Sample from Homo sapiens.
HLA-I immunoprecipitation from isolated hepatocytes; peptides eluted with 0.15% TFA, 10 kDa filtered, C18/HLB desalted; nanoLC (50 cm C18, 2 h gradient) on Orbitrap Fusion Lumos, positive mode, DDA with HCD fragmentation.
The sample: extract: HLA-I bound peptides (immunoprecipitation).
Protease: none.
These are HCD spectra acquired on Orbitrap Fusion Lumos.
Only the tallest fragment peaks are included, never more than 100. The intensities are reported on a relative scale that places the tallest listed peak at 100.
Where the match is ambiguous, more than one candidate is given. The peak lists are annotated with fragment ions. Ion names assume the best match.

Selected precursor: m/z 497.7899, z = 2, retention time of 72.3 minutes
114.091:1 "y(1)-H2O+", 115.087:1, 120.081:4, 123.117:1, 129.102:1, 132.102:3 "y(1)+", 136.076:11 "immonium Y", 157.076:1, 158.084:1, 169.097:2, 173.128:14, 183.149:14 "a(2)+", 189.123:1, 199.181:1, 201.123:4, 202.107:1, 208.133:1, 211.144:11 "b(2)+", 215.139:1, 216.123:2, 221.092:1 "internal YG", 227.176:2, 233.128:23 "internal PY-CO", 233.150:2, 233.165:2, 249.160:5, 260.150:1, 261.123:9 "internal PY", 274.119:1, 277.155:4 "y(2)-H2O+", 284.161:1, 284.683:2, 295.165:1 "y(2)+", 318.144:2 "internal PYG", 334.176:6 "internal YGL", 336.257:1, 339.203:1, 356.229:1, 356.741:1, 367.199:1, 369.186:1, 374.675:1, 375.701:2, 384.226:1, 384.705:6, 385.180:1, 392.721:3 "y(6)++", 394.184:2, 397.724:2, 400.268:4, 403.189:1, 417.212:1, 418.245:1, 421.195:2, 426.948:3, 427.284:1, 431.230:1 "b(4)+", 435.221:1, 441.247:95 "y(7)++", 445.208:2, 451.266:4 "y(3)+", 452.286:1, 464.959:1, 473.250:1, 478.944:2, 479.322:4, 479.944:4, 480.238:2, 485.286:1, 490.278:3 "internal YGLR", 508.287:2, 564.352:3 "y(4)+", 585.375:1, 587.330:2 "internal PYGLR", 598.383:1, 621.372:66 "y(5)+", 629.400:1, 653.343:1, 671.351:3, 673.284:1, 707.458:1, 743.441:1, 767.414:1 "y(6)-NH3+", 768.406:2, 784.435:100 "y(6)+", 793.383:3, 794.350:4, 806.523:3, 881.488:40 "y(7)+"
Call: LPYGLRYI
How sure: near certain
Mods: none
Chemical formula: C49H75N11O11
Theoretical neutral mass: 993.5648 Da
Mass error: +0.5 ppm
Protein match: Ras GTPase-activating-like protein IQGAP2 (IQGAP2, Q13576)
Protein positions: 1069-1076
Species: Homo sapiens
Neutral mass: 993.565 Da
Order not fixed by the main ion series: none